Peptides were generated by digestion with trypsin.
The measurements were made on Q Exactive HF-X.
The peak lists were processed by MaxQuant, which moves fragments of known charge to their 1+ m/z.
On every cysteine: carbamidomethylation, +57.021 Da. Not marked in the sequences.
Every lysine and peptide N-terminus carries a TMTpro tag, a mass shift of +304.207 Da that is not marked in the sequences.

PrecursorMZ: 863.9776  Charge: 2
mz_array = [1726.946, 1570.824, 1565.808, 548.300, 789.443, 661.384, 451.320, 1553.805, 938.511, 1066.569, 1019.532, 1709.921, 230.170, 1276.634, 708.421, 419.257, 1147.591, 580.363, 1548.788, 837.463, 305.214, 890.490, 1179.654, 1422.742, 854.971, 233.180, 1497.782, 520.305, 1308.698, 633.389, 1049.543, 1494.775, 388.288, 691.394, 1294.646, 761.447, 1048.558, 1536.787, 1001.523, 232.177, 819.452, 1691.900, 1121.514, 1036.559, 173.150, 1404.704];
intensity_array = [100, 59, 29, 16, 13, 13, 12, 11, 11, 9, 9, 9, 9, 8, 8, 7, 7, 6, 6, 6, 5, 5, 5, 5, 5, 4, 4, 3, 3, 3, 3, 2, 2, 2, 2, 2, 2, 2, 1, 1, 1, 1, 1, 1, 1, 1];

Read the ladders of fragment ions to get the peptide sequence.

The precursor ion at m/z 863.9776 carries charge 2+, so its neutral mass is 1725.941 Da.

y series read C-terminus first; origin at water plus a proton (19.018):
y1 451.320: +432.302 = K(+304.21)
y2 580.363: +129.043 = E
y3 708.421: +128.058 = Q
y4 837.463: +129.042 = E
y5 938.511: +101.048 = T
y6 1066.569: +128.058 = Q
y7 1179.654: +113.085 = L/I
y8 1308.698: +129.044 = E
What is left from the last y ion to MH+: 418.25 = N with the terminal +304.21

b ladder from the N-terminus, baseline proton = 1.007:
b1 419.257: +418.250 = N with the terminal +304.21
b2 548.300: +129.043 = E
b3 661.384: +113.084 = L/I
b4 789.443: +128.059 = Q
b5 890.490: +101.047 = T
b6 1019.532: +129.042 = E
b7 1147.591: +128.059 = Q
b8 1276.634: +129.043 = E
Delta mass, final b ion to full peptide (MH+ minus water): 432.30 = K(+304.21)

Matched to NEIQTEQEK, 1725.939 Da calc. The masses do not tell L from I, so that choice is not read from the ladders.

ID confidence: confident
Annotation:
| m/z | ion |
|---|---|
| 305.214 | cleaved tag |
| 419.257 | b1 |
| 451.320 | y1 |
| 520.305 | a2 |
| 548.300 | b2 |
| 580.363 | y2 |
| 633.389 | a3 |
| 661.384 | b3 |
| 691.394 | y3-17 |
| 708.421 | y3 |
| 761.447 | a4 |
| 789.443 | b4 |
| 819.452 | y4-18 |
| 837.463 | y4 |
| 854.971 | precursor-18(2+) |
| 890.490 | b5 |
| 938.511 | y5 |
| 1001.523 | b6-18 |
| 1019.532 | b6 |
| 1048.558 | y6-18 |
| 1049.543 | y6-17 |
| 1066.569 | y6 |
| 1147.591 | b7 |
| 1179.654 | y7 |
| 1276.634 | b8 |
| 1308.698 | y8 |
| 1726.946 | precursor |